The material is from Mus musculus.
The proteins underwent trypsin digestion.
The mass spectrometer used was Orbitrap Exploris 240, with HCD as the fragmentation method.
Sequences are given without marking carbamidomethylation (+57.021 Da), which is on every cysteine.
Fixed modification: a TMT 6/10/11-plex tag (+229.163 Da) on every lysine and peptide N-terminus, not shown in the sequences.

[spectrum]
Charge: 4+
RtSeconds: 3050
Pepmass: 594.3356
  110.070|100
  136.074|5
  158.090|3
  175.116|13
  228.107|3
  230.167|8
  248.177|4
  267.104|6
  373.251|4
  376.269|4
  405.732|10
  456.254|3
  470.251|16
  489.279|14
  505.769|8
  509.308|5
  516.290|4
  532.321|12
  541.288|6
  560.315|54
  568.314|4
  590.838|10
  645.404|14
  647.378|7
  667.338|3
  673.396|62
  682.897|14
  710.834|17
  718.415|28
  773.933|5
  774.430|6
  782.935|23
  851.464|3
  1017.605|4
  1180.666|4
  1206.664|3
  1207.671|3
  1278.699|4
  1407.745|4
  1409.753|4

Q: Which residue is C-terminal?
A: Arginine, R.

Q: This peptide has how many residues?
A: Residues: 18.

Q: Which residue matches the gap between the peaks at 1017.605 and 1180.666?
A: Peak-to-peak difference 163.061; matches tyrosine (Y), residue mass 163.063.

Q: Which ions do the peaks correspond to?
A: 110.070 [imm H]; 136.074 [imm Y]; 158.090 [y(1)-17]; 175.116 [y(1)]; 230.167 [whole tag]; 267.104 [internal-HE]; 373.251 [y(3)]; 405.732 [b(6)^2+]; 470.251 [b(7)^2+]; 489.279 [b(3)]; 505.769 [b(8)^2+]; 509.308 [y(7)^2+]; 532.321 [a(4)]; 541.288 [b(9)^2+]; 560.315 [b(4)]; 590.838 [y(8)^2+]; 645.404 [a(5)]; 647.378 [y(9)^2+]; 673.396 [b(5)]; 682.897 [y(10)^2+]; 718.415 [y(11)^2+]; 773.933 [y(12)-18^2+]; 774.430 [y(12)-18^2+ isotope]; 782.935 [y(12)^2+]; 851.464 [y(13)^2+]; 1017.605 [y(7)]; 1180.666 [y(8)]

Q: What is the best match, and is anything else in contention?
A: TGTALHEAALYGKTEVVR (near certain, 99%)

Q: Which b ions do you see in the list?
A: b3, b4, b5, b6, b7, b8 and b9.

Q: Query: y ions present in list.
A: y1, y3, y7, y8, y9, y10, y11, y12 and y13.

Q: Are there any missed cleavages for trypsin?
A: 1 (after K13).

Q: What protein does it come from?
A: Caskin-2 (Caskin2, Q8VHK1), residues 221 to 238.